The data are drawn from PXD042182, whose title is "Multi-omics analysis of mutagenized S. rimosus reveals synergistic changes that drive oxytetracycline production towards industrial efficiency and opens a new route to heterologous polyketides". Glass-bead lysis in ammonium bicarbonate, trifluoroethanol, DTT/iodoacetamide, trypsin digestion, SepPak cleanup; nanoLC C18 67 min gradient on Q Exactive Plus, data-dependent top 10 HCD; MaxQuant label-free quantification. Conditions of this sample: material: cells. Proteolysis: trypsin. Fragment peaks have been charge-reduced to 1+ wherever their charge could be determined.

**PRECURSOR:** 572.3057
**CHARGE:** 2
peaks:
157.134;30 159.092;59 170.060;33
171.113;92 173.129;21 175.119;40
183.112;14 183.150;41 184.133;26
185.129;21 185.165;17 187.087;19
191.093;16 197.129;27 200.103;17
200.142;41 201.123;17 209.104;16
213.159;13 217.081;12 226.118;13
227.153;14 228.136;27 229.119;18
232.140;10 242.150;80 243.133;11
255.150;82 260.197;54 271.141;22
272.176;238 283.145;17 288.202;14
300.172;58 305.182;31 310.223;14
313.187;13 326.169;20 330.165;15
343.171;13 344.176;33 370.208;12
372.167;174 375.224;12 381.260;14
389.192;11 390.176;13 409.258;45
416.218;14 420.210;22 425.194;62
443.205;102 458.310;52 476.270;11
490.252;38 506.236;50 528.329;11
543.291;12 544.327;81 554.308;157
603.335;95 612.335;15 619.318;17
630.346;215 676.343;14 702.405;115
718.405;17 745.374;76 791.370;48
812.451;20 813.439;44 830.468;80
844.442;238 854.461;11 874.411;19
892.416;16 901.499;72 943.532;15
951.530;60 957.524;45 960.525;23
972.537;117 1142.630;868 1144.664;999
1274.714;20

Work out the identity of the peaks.
159.092  W immonium
272.176  a(2)
300.172  b(2)
305.182  y(3)
420.210  y(4)
612.335  y(6)-H2O
630.346  y(6)
745.374  y(7)
844.442  y(8)
957.524  y(9)

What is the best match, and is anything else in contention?
  WIVDPIDGTK | 0.99

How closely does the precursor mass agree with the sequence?
Theoretical m/z 572.3059; mass error -0.3 ppm.

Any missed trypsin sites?
No, none.

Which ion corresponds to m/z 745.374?
m/z 745.374: y(7), the last 7 residues (DPIDGTK), charge 1+.

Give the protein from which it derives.
Histidinol-phosphatase (hisN2, A0ABY3YYN4), residues 94 to 103.